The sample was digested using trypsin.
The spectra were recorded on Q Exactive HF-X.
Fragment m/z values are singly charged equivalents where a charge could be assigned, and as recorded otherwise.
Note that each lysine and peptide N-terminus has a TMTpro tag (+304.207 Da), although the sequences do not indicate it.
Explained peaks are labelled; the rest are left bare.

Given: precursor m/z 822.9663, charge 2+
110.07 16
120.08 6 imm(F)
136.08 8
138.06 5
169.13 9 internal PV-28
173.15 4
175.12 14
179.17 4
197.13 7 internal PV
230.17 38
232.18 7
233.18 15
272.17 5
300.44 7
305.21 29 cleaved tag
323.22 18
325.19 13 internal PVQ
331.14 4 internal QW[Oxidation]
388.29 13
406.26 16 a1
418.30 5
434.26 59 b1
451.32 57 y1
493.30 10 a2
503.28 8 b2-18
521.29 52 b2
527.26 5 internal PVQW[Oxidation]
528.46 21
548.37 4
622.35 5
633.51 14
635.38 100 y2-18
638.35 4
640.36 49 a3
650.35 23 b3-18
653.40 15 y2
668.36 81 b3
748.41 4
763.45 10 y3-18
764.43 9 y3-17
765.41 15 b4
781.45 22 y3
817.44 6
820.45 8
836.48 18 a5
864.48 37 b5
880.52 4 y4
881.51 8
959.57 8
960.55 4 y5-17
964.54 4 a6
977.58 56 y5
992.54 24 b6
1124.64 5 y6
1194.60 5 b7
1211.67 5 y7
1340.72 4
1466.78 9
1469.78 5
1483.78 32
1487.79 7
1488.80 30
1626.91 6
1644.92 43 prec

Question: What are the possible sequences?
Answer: ESFPVQW[Oxidation]K
Reliability: probable

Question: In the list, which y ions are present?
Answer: y1, y2, y3, y4, y5, y6 and y7.